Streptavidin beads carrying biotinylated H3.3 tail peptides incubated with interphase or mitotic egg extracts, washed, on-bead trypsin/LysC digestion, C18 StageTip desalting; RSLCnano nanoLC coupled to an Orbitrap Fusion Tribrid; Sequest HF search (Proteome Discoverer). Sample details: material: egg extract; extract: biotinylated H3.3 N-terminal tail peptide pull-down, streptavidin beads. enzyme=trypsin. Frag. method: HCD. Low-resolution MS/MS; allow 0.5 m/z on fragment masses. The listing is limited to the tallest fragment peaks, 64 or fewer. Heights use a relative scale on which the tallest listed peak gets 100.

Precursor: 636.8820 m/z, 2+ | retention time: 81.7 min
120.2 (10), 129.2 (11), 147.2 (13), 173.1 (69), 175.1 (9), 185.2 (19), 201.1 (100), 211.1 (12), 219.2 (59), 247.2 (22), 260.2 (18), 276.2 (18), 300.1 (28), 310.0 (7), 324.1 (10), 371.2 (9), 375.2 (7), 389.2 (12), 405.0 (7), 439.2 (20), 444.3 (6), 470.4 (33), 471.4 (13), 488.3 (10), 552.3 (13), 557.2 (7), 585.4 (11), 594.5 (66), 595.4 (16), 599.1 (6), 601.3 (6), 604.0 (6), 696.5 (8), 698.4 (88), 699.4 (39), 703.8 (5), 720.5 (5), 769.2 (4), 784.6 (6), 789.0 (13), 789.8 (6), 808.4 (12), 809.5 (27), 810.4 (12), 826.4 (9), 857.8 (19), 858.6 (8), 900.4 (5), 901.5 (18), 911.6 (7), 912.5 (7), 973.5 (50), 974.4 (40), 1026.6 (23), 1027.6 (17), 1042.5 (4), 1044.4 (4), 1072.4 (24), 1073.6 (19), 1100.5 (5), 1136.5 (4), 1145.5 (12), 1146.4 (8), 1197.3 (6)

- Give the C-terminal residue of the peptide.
  Lysine, symbol K.

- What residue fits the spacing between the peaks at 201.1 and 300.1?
  The residue matching the gap of 99.0 is valine (V), residue mass 99.1.

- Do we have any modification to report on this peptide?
  No, nothing to report.

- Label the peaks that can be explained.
  147.2 is y1, 173.1 is a2, 201.1 is b2, 260.2 is y2, 300.1 is b3, 371.2 is y3-H2O, 389.2 is y3, 488.3 is y4, 557.2 is b5-H2O, 601.3 is y5, 698.4 is y6, 699.4 is y6 isotope, 808.4 is y7-H2O, 809.5 is y7-NH3, 810.4 is y7-NH3 isotope, 826.4 is y7, 973.5 is y8, 974.4 is y8 isotope

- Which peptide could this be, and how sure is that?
  SLVFQPLVELK
P(correct): 0.99
Close rivals: none